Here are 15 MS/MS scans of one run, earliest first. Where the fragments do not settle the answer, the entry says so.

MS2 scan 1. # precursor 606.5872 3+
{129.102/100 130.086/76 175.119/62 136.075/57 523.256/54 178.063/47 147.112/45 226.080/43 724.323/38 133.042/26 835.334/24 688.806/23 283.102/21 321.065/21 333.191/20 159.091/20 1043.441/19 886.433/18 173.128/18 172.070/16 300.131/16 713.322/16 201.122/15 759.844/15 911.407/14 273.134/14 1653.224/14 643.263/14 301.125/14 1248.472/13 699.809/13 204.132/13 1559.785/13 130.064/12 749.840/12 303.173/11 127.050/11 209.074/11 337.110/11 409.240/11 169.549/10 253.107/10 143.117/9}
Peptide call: C(cam)C(cam)VLGNAAHC(cam)E(cam)QADR
Posterior probability: 0.20
Other candidates: C(cam)C(cam)VLGNAAHC(cam)EQAD(cam)R, 0.20
The site of the modification is ambiguous.
Identified fragments (first sequence):
{129.102/100[?] 130.086/76[?] 175.119/62[y1+] 136.075/57[?] 523.256/54[?] 178.063/47[?] 147.112/45[?] 226.080/43[?] 724.323/38[?] 133.042/26[a1+] 835.334/24[y6+] 688.806/23[?] 283.102/21[?] 321.065/21[b2+] 333.191/20[?] 159.091/20[?] 1043.441/19[y8+] 886.433/18[?] 173.128/18[?] 172.070/16[?] 300.131/16[?] 713.322/16[?] 201.122/15[?] 759.844/15[?] 911.407/14[?] 273.134/14[?] 1653.224/14[?] 643.263/14[y11++] 301.125/14[?] 1248.472/13[?] 699.809/13[y12++] 204.132/13[?] 1559.785/13[?] 130.064/12[?] 749.840/12[?] 303.173/11[?] 127.050/11[?] 209.074/11[?] 337.110/11[?] 409.240/11[?] 169.549/10[?] 253.107/10[?] 143.117/9[?]}

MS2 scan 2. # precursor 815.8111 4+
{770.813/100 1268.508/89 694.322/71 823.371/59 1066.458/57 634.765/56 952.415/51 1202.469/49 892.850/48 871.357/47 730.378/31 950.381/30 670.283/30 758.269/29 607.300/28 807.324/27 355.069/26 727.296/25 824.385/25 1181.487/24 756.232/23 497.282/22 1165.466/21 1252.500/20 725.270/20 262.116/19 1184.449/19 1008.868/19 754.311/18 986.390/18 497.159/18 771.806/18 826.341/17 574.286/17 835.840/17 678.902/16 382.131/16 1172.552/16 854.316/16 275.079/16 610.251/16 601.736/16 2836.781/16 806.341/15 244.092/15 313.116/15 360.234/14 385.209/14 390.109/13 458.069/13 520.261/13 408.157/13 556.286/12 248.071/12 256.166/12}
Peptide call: FNN(deam)DHEIDESC(cam)NDESNASDNEESSC(cam)GKR
Posterior probability: 0.75
Other candidates: FN(deam)NDHEIDESC(cam)NDESNASDNEESSC(cam)GKR, 0.15
The site of the modification is ambiguous.
Identified fragments (first sequence):
{770.813/100[y14++] 1268.508/89[y11+] 694.322/71[y6+] 823.371/59[y7+] 1066.458/57[y9+] 634.765/56[y11++] 952.415/51[y8+] 1202.469/49[b10+] 892.850/48[y16++] 871.357/47[b7+] 730.378/31[?] 950.381/30[?] 670.283/30[y12++] 758.269/29[b6+] 607.300/28[y5+] 807.324/27[?] 355.069/26[?] 727.296/25[y13++] 824.385/25[?] 1181.487/24[y10+] 756.232/23[?] 497.282/22[?] 1165.466/21[?] 1252.500/20[?] 725.270/20[?] 262.116/19[b2+] 1184.449/19[b10-H2O+] 1008.868/19[?] 754.311/18[?] 986.390/18[b8+] 497.159/18[int(N(deam)DHE)] 771.806/18[?] 826.341/17[y15-H2O++] 574.286/17[?] 835.840/17[?] 678.902/16[?] 382.131/16[?] 1172.552/16[?] 854.316/16[b7-NH3+] 275.079/16[int(C(cam)N)] 610.251/16[?] 601.736/16[b10++] 2836.781/16[?] 806.341/15[y7-NH3+] 244.092/15[int(NE)] 313.116/15[?] 360.234/14[y3+] 385.209/14[?] 390.109/13[int(C(cam)ND)] 458.069/13[?] 520.261/13[y4+] 408.157/13[?] 556.286/12[?] 248.071/12[int(SC(cam))] 256.166/12[?]}

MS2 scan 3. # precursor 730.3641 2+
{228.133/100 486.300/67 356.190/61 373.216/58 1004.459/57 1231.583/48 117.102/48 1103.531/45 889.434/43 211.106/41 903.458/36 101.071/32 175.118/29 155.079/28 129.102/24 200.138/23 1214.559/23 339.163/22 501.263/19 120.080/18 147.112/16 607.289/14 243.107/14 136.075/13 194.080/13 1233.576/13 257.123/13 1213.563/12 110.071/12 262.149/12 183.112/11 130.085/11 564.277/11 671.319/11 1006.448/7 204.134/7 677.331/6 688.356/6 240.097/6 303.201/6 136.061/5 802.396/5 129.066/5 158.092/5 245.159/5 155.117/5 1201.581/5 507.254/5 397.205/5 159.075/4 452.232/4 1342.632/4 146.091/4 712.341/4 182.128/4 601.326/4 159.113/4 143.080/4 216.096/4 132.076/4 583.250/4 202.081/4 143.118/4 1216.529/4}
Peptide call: VQQVDSNSDLPTR as its M+1 isotope
Posterior probability: 0.99
Identified fragments:
{228.133/100[b2+] 486.300/67[y4+] 356.190/61[b3+] 373.216/58[y3+] 1004.459/57[y9+] 1231.583/48[y11+] 117.102/48[?] 1103.531/45[y10+] 889.434/43[y8+] 211.106/41[b2-NH3+] 903.458/36[?] 101.071/32[imm(Q)] 175.118/29[y1+] 155.079/28[?] 129.102/24[?] 200.138/23[a2+] 1214.559/23[y11-NH3+] 339.163/22[b3-NH3+] 501.263/19[?] 120.080/18[?] 147.112/16[?] 607.289/14[y11-H2O++] 243.107/14[?] 136.075/13[?] 194.080/13[?] 1233.576/13[?] 257.123/13[int(QQ)] 1213.563/12[y11-H2O+] 110.071/12[?] 262.149/12[?] 183.112/11[?] 130.085/11[?] 564.277/11[?] 671.319/11[y12-H2O++] 1006.448/7[?] 204.134/7[?] 677.331/6[?] 688.356/6[y6+] 240.097/6[?] 303.201/6[?] 136.061/5[?] 802.396/5[y7+] 129.066/5[?] 158.092/5[y1-NH3+] 245.159/5[?] 155.117/5[?] 1201.581/5[?] 507.254/5[?] 397.205/5[?] 159.075/4[?] 452.232/4[?] 1342.632/4[?] 146.091/4[?] 712.341/4[?] 182.128/4[?] 601.326/4[y5+] 159.113/4[?] 143.080/4[?] 216.096/4[?] 132.076/4[?] 583.250/4[?] 202.081/4[int(SN)] 143.118/4[?] 1216.529/4[?]}

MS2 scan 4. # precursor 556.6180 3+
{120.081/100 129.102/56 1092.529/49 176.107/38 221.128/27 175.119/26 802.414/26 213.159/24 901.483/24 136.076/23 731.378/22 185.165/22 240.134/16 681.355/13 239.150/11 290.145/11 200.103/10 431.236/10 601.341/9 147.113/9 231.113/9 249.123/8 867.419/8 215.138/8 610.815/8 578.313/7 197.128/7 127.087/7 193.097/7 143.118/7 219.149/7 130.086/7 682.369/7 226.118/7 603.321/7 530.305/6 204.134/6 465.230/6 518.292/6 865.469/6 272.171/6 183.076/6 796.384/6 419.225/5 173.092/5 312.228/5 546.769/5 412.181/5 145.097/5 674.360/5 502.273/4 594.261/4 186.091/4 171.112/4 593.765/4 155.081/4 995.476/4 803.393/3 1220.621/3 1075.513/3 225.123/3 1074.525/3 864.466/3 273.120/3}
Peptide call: unknown

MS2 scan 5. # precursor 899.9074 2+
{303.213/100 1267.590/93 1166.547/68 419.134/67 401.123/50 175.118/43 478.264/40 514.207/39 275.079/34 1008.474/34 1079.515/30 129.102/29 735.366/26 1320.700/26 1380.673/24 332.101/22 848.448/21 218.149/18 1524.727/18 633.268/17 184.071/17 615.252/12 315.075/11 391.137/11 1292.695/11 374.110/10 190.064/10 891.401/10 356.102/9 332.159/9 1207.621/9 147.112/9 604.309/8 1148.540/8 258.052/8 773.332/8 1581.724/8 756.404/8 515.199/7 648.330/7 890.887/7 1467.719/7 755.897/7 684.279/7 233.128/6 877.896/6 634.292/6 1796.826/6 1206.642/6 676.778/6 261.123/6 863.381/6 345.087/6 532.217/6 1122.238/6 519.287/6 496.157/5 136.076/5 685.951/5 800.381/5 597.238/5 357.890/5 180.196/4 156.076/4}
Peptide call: (cam)-C(cam)GGSLTSAC(cam)LSETDKR
Posterior probability: 0.75
Identified fragments:
{303.213/100[y2+] 1267.590/93[y11+] 1166.547/68[y10+] 419.134/67[b4+] 401.123/50[b4-H2O+] 175.118/43[y1+] 478.264/40[?] 514.207/39[b5-H2O+] 275.079/34[b2+] 1008.474/34[y8+] 1079.515/30[y9+] 129.102/29[?] 735.366/26[y6+] 1320.700/26[?] 1380.673/24[y12+] 332.101/22[b3+] 848.448/21[y7+] 218.149/18[?] 1524.727/18[y14+] 633.268/17[b6+] 184.071/17[?] 615.252/12[b6-H2O+] 315.075/11[?] 391.137/11[a4+] 1292.695/11[?] 374.110/10[?] 190.064/10[a1+] 891.401/10[prec-NH3++] 356.102/9[?] 332.159/9[?] 1207.621/9[?] 147.112/9[?] 604.309/8[?] 1148.540/8[y10-H2O+] 258.052/8[?] 773.332/8[?] 1581.724/8[?] 756.404/8[?] 515.199/7[?] 648.330/7[y5+] 890.887/7[?] 1467.719/7[y13+] 755.897/7[?] 684.279/7[?] 233.128/6[?] 877.896/6[?] 634.292/6[y11++] 1796.826/6[?] 1206.642/6[?] 676.778/6[?] 261.123/6[?] 863.381/6[?] 345.087/6[?] 532.217/6[b5+] 1122.238/6[?] 519.287/6[y4+] 496.157/5[?] 136.076/5[?] 685.951/5[?] 800.381/5[?] 597.238/5[?] 357.890/5[?] 180.196/4[?] 156.076/4[?]}

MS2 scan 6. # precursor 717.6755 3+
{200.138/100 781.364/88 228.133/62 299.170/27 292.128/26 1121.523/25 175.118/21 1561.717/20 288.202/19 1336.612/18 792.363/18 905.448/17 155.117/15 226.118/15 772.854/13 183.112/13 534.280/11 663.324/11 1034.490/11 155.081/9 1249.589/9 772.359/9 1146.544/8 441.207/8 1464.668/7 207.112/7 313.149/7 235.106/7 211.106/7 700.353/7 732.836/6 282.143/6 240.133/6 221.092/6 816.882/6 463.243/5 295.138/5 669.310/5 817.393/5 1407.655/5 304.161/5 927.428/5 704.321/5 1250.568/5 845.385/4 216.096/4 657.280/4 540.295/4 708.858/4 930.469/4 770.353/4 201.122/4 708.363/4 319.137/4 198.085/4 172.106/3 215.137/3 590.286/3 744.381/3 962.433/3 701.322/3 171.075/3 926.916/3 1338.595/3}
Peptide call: NIAYGAPGASQSEIEEAC(cam)KR
Posterior probability: 0.75
Identified fragments:
{200.138/100[a2+] 781.364/88[y14++] 228.133/62[b2+] 299.170/27[b3+] 292.128/26[int(AYG)] 1121.523/25[y9+] 175.118/21[y1+] 1561.717/20[y14+] 288.202/19[?] 1336.612/18[y11+] 792.363/18[y6+] 905.448/17[y7+] 155.117/15[?] 226.118/15[int(GAP)] 772.854/13[y14-NH3++] 183.112/13[?] 534.280/11[y4+] 663.324/11[y5+] 1034.490/11[y8+] 155.081/9[int(PG)] 1249.589/9[y10+] 772.359/9[y14-H2O++] 1146.544/8[?] 441.207/8[int(PGASQ)] 1464.668/7[y13+] 207.112/7[int(AY-CO)] 313.149/7[int(PGAS)] 235.106/7[int(AY)] 211.106/7[b2-NH3+] 700.353/7[?] 732.836/6[y13++] 282.143/6[b3-NH3+] 240.133/6[?] 221.092/6[int(YG)] 816.882/6[y15++] 463.243/5[y3+] 295.138/5[?] 669.310/5[?] 817.393/5[?] 1407.655/5[y12+] 304.161/5[?] 927.428/5[?] 704.321/5[y12++] 1250.568/5[?] 845.385/4[y16++] 216.096/4[int(SQ)] 657.280/4[?] 540.295/4[?] 708.858/4[?] 930.469/4[?] 770.353/4[?] 201.122/4[?] 708.363/4[?] 319.137/4[?] 198.085/4[int(SQ-H2O)] 172.106/3[?] 215.137/3[?] 590.286/3[b6+] 744.381/3[?] 962.433/3[y18++] 701.322/3[?] 171.075/3[?] 926.916/3[y17++] 1338.595/3[?]}

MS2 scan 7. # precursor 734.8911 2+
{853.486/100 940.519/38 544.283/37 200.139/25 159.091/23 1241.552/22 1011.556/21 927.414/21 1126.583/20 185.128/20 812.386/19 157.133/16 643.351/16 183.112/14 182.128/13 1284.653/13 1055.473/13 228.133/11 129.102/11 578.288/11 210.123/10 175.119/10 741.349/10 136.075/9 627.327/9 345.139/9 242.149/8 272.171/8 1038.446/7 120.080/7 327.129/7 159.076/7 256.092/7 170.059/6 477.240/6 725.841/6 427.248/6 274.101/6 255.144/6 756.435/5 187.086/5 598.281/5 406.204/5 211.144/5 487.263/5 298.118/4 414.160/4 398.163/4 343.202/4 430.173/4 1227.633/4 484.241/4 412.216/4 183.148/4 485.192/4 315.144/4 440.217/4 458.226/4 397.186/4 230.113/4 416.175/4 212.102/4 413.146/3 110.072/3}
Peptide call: LAGTDASPLVGGSAPR
Posterior probability: 0.75
Identified fragments:
{853.486/100[y9+] 940.519/38[y10+] 544.283/37[y6+] 200.139/25[?] 159.091/23[?] 1241.552/22[?] 1011.556/21[y11+] 927.414/21[?] 1126.583/20[?] 185.128/20[b2+] 812.386/19[?] 157.133/16[a2+] 643.351/16[y7+] 183.112/14[?] 182.128/13[?] 1284.653/13[y14+] 1055.473/13[?] 228.133/11[?] 129.102/11[?] 578.288/11[?] 210.123/10[?] 175.119/10[y1+] 741.349/10[?] 136.075/9[?] 627.327/9[?] 345.139/9[int(AGTD)] 242.149/8[b3+] 272.171/8[y2+] 1038.446/7[?] 120.080/7[?] 327.129/7[?] 159.076/7[int(GT)] 256.092/7[int(GTD-H2O)] 170.059/6[?] 477.240/6[?] 725.841/6[?] 427.248/6[y9++] 274.101/6[int(GTD)] 255.144/6[y2-NH3+] 756.435/5[y8+] 187.086/5[?] 598.281/5[b7-H2O+] 406.204/5[?] 211.144/5[int(PL)] 487.263/5[y5+] 298.118/4[?] 414.160/4[?] 398.163/4[?] 343.202/4[?] 430.173/4[?] 1227.633/4[y13+] 484.241/4[?] 412.216/4[?] 183.148/4[int(PL-CO)] 485.192/4[?] 315.144/4[?] 440.217/4[b5-H2O+] 458.226/4[b5+] 397.186/4[?] 230.113/4[int(AGT)] 416.175/4[?] 212.102/4[int(AGT-H2O)] 413.146/3[?] 110.072/3[?]}

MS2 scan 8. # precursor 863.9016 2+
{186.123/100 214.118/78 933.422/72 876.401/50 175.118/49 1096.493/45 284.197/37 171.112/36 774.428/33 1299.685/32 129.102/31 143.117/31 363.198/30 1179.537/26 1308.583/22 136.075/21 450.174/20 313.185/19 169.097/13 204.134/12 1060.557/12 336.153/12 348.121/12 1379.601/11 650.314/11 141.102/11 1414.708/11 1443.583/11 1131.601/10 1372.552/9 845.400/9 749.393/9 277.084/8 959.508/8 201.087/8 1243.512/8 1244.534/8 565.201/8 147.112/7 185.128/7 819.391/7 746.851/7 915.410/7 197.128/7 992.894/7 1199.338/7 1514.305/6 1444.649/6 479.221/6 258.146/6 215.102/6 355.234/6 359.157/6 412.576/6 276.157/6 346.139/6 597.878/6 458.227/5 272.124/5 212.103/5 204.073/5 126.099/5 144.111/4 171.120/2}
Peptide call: none found

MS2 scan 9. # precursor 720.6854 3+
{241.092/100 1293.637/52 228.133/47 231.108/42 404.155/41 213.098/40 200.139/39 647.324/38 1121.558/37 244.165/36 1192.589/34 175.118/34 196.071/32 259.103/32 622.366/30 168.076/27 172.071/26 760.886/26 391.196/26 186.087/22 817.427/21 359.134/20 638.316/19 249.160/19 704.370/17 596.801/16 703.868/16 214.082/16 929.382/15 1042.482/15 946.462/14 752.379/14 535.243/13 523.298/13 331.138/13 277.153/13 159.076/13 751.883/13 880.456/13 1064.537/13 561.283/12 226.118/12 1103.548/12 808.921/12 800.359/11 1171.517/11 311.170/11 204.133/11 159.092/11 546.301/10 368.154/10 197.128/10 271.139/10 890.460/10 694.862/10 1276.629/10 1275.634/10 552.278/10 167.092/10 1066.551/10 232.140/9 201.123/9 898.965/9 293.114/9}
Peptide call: unknown

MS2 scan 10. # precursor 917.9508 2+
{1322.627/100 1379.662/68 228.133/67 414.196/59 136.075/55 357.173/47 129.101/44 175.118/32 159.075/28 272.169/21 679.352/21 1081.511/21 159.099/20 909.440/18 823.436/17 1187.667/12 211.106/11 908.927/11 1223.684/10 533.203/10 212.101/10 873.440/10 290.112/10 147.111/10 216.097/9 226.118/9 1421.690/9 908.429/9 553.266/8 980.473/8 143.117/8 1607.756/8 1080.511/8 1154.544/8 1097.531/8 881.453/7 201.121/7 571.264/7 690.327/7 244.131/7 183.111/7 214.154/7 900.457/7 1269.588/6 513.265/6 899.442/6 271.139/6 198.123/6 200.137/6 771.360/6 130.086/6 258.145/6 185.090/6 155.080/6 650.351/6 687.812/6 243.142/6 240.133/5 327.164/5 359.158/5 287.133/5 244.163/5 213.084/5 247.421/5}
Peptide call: VQE(cam)VPQSETTPFYPR
Posterior probability: 0.65
Other candidates: VQEVPQSE(cam)TTPFYPR, 0.05
The site of the modification is ambiguous.
Identified fragments (first sequence):
{1322.627/100[y11+] 1379.662/68[?] 228.133/67[b2+] 414.196/59[b3+] 136.075/55[imm(Y)] 357.173/47[?] 129.101/44[?] 175.118/32[y1+] 159.075/28[?] 272.169/21[y2+] 679.352/21[y5+] 1081.511/21[?] 159.099/20[?] 909.440/18[prec-NH3++] 823.436/17[?] 1187.667/12[?] 211.106/11[b2-NH3+] 908.927/11[?] 1223.684/10[?] 533.203/10[?] 212.101/10[?] 873.440/10[?] 290.112/10[?] 147.111/10[?] 216.097/9[int(QS)] 226.118/9[int(PQ)] 1421.690/9[y12+] 908.429/9[?] 553.266/8[?] 980.473/8[?] 143.117/8[?] 1607.756/8[y13+] 1080.511/8[?] 1154.544/8[?] 1097.531/8[?] 881.453/7[y7+] 201.121/7[?] 571.264/7[?] 690.327/7[?] 244.131/7[?] 183.111/7[?] 214.154/7[?] 900.457/7[?] 1269.588/6[?] 513.265/6[b4+] 899.442/6[?] 271.139/6[?] 198.123/6[int(PQ-CO)] 200.137/6[a2+] 771.360/6[?] 130.086/6[?] 258.145/6[?] 185.090/6[?] 155.080/6[?] 650.351/6[?] 687.812/6[?] 243.142/6[?] 240.133/5[?] 327.164/5[?] 359.158/5[?] 287.133/5[?] 244.163/5[?] 213.084/5[?] 247.421/5[?]}

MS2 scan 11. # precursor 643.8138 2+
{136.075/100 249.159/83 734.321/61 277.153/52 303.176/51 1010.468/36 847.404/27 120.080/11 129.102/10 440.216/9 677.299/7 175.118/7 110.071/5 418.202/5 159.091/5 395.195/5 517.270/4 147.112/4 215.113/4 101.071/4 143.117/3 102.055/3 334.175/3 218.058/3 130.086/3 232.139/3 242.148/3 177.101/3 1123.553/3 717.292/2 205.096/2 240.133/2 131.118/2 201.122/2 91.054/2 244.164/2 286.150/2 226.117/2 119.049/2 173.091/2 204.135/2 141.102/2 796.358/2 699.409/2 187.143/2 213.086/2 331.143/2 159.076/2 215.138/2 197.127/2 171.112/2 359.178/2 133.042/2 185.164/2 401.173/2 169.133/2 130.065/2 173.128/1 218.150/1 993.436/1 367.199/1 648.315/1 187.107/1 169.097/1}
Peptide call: unknown

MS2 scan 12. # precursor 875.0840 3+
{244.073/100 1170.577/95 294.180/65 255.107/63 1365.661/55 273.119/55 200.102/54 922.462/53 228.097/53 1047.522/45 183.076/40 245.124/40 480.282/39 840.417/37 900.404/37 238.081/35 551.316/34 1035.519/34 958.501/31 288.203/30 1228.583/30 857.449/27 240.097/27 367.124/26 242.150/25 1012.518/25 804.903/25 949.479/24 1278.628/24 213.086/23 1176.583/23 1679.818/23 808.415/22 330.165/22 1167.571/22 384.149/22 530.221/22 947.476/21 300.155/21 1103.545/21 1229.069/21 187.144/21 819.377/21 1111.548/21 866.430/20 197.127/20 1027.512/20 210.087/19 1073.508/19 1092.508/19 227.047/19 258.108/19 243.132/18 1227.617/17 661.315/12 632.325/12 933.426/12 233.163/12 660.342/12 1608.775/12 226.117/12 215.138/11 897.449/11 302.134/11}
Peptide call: (cam)-NTEQAETLADKSDQLNEQASVFK
Posterior probability: 0.65
Identified fragments:
{244.073/100[?] 1170.577/95[?] 294.180/65[y2+] 255.107/63[b2-H2O+] 1365.661/55[y12+] 273.119/55[b2+] 200.102/54[?] 922.462/53[y8+] 228.097/53[?] 1047.522/45[y19++] 183.076/40[?] 245.124/40[a2+] 480.282/39[y4+] 840.417/37[y15++] 900.404/37[?] 238.081/35[?] 551.316/34[y5+] 1035.519/34[?] 958.501/31[?] 288.203/30[?] 1228.583/30[?] 857.449/27[?] 240.097/27[?] 367.124/26[?] 242.150/25[?] 1012.518/25[?] 804.903/25[y14++] 949.479/24[?] 1278.628/24[y11+] 213.086/23[?] 1176.583/23[?] 1679.818/23[y15+] 808.415/22[y7+] 330.165/22[?] 1167.571/22[y21-NH3++] 384.149/22[b3-H2O+] 530.221/22[b4+] 947.476/21[y17++] 300.155/21[int(LAD)] 1103.545/21[?] 1229.069/21[?] 187.144/21[?] 819.377/21[?] 1111.548/21[y20++] 866.430/20[?] 197.127/20[y3++] 1027.512/20[?] 210.087/19[?] 1073.508/19[?] 1092.508/19[?] 227.047/19[?] 258.108/19[?] 243.132/18[?] 1227.617/17[?] 661.315/12[?] 632.325/12[?] 933.426/12[?] 233.163/12[?] 660.342/12[?] 1608.775/12[y14+] 226.117/12[?] 215.138/11[?] 897.449/11[?] 302.134/11[int(AET)]}

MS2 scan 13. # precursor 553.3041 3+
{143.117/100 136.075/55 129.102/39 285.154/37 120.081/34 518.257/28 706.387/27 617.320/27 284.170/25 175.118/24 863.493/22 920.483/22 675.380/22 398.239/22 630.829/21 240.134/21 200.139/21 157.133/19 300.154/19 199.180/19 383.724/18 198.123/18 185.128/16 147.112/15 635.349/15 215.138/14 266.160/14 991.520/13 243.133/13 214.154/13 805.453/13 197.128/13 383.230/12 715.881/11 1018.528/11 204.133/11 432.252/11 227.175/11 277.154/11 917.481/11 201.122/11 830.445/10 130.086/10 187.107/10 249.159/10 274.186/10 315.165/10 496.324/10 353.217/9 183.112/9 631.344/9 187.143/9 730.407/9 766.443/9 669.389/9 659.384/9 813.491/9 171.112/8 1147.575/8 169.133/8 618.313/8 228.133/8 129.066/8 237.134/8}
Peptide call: (cam)-LNILETSGNYLVHK
Posterior probability: 0.70
Identified fragments:
{143.117/100[a1+] 136.075/55[imm(Y)] 129.102/39[y1-H2O+] 285.154/37[b2+] 120.081/34[?] 518.257/28[?] 706.387/27[?] 617.320/27[?] 284.170/25[y2+] 175.118/24[?] 863.493/22[?] 920.483/22[?] 675.380/22[?] 398.239/22[b3+] 630.829/21[y11++] 240.134/21[?] 200.139/21[?] 157.133/19[?] 300.154/19[?] 199.180/19[?] 383.724/18[?] 198.123/18[?] 185.128/16[?] 147.112/15[y1+] 635.349/15[?] 215.138/14[?] 266.160/14[y2-H2O+] 991.520/13[?] 243.133/13[?] 214.154/13[?] 805.453/13[?] 197.128/13[?] 383.230/12[?] 715.881/11[?] 1018.528/11[y9+] 204.133/11[?] 432.252/11[?] 227.175/11[?] 277.154/11[?] 917.481/11[y8+] 201.122/11[?] 830.445/10[y7+] 130.086/10[y1-NH3+] 187.107/10[?] 249.159/10[?] 274.186/10[?] 315.165/10[?] 496.324/10[y4+] 353.217/9[?] 183.112/9[?] 631.344/9[?] 187.143/9[?] 730.407/9[?] 766.443/9[?] 669.389/9[?] 659.384/9[y5+] 813.491/9[?] 171.112/8[b1+] 1147.575/8[y10+] 169.133/8[?] 618.313/8[?] 228.133/8[?] 129.066/8[?] 237.134/8[?]}

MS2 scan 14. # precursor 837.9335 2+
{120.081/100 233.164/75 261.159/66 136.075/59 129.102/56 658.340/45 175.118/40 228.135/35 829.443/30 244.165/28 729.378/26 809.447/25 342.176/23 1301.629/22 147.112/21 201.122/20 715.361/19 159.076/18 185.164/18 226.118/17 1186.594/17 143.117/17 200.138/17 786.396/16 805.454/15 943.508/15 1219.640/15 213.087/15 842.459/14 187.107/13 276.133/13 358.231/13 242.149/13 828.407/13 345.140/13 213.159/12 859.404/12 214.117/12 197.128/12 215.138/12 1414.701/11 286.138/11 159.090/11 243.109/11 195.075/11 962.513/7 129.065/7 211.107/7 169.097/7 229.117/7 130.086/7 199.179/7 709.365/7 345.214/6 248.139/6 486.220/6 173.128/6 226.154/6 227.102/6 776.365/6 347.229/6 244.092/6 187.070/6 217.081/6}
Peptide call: FLLDGE(cam)TIAPESTPK
Posterior probability: 0.70
Identified fragments:
{120.081/100[imm(F)] 233.164/75[a2+] 261.159/66[b2+] 136.075/59[?] 129.102/56[y1-H2O+] 658.340/45[y6+] 175.118/40[?] 228.135/35[?] 829.443/30[?] 244.165/28[y2+] 729.378/26[y7+] 809.447/25[?] 342.176/23[?] 1301.629/22[y12+] 147.112/21[y1+] 201.122/20[?] 715.361/19[?] 159.076/18[?] 185.164/18[?] 226.118/17[?] 1186.594/17[y11+] 143.117/17[?] 200.138/17[?] 786.396/16[?] 805.454/15[?] 943.508/15[y9+] 1219.640/15[?] 213.087/15[?] 842.459/14[y8+] 187.107/13[?] 276.133/13[?] 358.231/13[?] 242.149/13[?] 828.407/13[?] 345.140/13[int(GE(cam)T)] 213.159/12[?] 859.404/12[?] 214.117/12[?] 197.128/12[?] 215.138/12[?] 1414.701/11[y13+] 286.138/11[int(LDG)] 159.090/11[?] 243.109/11[?] 195.075/11[?] 962.513/7[?] 129.065/7[?] 211.107/7[?] 169.097/7[?] 229.117/7[?] 130.086/7[y1-NH3+] 199.179/7[?] 709.365/7[?] 345.214/6[y3+] 248.139/6[?] 486.220/6[?] 173.128/6[?] 226.154/6[y2-H2O+] 227.102/6[?] 776.365/6[?] 347.229/6[?] 244.092/6[?] 187.070/6[?] 217.081/6[?]}

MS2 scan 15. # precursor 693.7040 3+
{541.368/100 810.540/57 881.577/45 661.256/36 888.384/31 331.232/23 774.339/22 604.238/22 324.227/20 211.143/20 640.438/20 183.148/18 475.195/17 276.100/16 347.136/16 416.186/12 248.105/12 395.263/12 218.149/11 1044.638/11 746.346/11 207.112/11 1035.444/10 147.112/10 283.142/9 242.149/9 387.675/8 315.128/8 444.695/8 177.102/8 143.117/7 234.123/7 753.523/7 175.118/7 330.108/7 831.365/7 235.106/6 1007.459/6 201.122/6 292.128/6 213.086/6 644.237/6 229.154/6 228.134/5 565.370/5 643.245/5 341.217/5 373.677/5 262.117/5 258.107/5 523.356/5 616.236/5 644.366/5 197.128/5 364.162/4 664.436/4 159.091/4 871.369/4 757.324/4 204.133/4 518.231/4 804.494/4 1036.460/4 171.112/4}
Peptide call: (cam)-M(ox)AAQEGIGGFYAGLVPILAK
Posterior probability: 0.70
Identified fragments:
{541.368/100[y5+] 810.540/57[y8+] 881.577/45[y9+] 661.256/36[b6+] 888.384/31[b9+] 331.232/23[y3+] 774.339/22[b7+] 604.238/22[b5+] 324.227/20[int(PIL)] 211.143/20[int(PI)] 640.438/20[y6+] 183.148/18[int(PI-CO)] 475.195/17[b4+] 276.100/16[b2+] 347.136/16[b3+] 416.186/12[?] 248.105/12[a2+] 395.263/12[int(PILA)] 218.149/11[y2+] 1044.638/11[y10+] 746.346/11[a7+] 207.112/11[int(YA-CO)] 1035.444/10[b10+] 147.112/10[y1+] 283.142/9[?] 242.149/9[int(AGL)] 387.675/8[?] 315.128/8[int(QEG)] 444.695/8[?] 177.102/8[?] 143.117/7[int(GI-CO)] 234.123/7[?] 753.523/7[y7+] 175.118/7[?] 330.108/7[?] 831.365/7[b8+] 235.106/6[int(YA)] 1007.459/6[a10+] 201.122/6[y2-NH3+] 292.128/6[int(YAG)] 213.086/6[?] 644.237/6[b6-NH3+] 229.154/6[?] 228.134/5[int(GIG)] 565.370/5[?] 643.245/5[b6-H2O+] 341.217/5[int(AGLV)] 373.677/5[?] 262.117/5[int(GGF)] 258.107/5[int(QE)] 523.356/5[?] 616.236/5[?] 644.366/5[?] 197.128/5[int(VP)] 364.162/4[?] 664.436/4[?] 159.091/4[?] 871.369/4[?] 757.324/4[b7-NH3+] 204.133/4[?] 518.231/4[?] 804.494/4[?] 1036.460/4[?] 171.112/4[int(GI)]}

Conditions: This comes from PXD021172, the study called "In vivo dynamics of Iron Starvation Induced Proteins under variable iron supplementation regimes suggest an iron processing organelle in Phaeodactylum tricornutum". The material is from Phaeodactylum tricornutum. Recorded for this sample: material: cells. The peptides come from proteins digested with trypsin. The spectra were recorded on Q Exactive Plus.